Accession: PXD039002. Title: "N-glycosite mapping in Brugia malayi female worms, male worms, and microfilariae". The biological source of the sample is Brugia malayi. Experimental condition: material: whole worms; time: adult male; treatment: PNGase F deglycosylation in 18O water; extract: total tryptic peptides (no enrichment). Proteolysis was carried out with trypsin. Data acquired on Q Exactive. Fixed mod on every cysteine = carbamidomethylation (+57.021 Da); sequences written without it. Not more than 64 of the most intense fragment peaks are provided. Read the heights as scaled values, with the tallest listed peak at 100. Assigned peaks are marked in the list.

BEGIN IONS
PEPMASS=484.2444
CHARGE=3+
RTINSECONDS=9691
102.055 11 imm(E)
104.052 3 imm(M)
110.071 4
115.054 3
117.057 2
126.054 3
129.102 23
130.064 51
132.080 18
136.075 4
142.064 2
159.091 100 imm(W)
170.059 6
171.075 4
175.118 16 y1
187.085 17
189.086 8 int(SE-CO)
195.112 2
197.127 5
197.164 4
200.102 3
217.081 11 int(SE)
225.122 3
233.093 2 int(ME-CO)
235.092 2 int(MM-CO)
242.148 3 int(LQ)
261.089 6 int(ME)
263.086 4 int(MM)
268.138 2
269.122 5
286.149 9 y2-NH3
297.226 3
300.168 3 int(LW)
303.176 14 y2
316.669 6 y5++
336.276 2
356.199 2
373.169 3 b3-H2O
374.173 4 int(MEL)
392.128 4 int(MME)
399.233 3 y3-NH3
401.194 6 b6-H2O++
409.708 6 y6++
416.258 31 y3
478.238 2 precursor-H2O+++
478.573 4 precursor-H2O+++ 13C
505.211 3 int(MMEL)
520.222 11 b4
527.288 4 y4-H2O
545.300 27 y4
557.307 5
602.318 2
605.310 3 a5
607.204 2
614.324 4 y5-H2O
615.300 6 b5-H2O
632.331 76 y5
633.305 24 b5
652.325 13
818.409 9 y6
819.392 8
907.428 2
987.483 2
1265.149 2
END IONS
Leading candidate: KMMELWSELQR, very high, 99%
Modifications: none | Molecular formula: C63H103N17O18S2 | Calculated monoisotopic mass: 1449.7108 Da | Precursor error: +0.4 ppm | Bonds covered: 7 of 10 | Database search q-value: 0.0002 | Observed mass: 1449.711 Da | Residues the ladder does not order: K1-E4